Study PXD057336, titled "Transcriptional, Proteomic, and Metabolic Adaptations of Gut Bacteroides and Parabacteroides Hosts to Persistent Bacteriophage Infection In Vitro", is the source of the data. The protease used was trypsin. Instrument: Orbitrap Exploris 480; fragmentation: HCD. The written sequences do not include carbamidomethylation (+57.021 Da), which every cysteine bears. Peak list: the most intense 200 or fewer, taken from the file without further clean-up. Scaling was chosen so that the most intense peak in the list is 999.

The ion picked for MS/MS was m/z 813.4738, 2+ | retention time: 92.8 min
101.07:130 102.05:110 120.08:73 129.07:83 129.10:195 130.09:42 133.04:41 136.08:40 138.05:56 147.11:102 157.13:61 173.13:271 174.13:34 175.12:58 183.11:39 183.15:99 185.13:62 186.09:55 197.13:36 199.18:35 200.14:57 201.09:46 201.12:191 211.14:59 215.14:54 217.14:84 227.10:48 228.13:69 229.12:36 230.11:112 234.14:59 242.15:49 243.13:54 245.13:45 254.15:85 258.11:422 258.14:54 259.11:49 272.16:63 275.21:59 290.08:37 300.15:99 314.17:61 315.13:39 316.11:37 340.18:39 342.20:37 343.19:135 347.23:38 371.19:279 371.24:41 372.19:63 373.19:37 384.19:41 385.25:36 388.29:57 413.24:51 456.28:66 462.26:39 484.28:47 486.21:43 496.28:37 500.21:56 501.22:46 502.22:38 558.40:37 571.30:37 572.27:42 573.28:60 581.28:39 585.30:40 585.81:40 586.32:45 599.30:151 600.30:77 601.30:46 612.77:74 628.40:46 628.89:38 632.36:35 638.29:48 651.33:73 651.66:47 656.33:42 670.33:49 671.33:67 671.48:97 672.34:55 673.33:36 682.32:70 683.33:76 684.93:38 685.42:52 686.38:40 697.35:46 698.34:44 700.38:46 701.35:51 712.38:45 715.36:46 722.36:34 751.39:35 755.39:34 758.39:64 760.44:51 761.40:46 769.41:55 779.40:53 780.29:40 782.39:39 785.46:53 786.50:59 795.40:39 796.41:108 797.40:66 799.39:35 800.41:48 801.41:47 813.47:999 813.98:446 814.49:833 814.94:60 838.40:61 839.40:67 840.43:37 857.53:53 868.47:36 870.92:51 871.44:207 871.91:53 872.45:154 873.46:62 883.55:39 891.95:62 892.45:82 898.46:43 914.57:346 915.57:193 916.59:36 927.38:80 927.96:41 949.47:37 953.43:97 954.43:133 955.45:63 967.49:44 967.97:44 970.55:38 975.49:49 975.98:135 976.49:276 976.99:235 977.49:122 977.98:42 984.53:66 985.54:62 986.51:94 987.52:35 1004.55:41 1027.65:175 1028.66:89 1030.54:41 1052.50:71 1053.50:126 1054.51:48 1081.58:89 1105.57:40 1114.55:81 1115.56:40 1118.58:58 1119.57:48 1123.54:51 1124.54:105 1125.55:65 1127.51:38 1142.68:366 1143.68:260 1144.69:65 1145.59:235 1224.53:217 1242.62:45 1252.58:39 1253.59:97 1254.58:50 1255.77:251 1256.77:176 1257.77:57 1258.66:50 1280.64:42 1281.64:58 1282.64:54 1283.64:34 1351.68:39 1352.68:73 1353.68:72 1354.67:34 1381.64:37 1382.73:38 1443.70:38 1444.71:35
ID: AGEIIDLGADLGIIKK, confident
PTMs: none | Precursor error: -4.3 ppm | From protein: Protein RecA (recA, A0A3E4KY51) | Location: 285-300 | Species: Bacteroides intestinalis | Precursor neutral mass: 1624.933 Da | Stretches of unproven order: A1-G2, G12-I13
What each peak is:
mz,ion
101.07,a2
102.05,immonium E
129.07,b2
129.10,y1-H2O
130.09,y1-NH3
147.11,y1
230.11,a3
242.15,internal-LGA
258.11,b3
259.11,b3 M+1
275.21,y2
300.15,internal-GEI
342.20,internal-IID
343.19,a4
371.19,b4
388.29,y3
413.24,internal-GEII
456.28,a5
484.28,b5
558.40,y5
581.28,b6-H2O
599.30,b6
600.30,b6 M+1
601.30,b6 M+2
671.48,y6
684.93,y13(2+)
712.38,b7
751.39,b8-H2O
769.41,b8
786.50,y7
857.53,y8
914.57,y9
915.57,y9 M+1
955.45,b10
1027.65,y10
1028.66,y10 M+1
1142.68,y11
1143.68,y11 M+1
1144.69,y11 M+2
1255.77,y12
1256.77,y12 M+1
1257.77,y12 M+2
Looks chimeric with: SLVGKAEDAINAEPLCEVAYNNKEGIDLSK/4 at m/z 812.66, with b2 201.12, y2 234.14, y3 347.23, y4 462.26, y6 632.36, y7 761.40, b10 984.53, y12 1351.68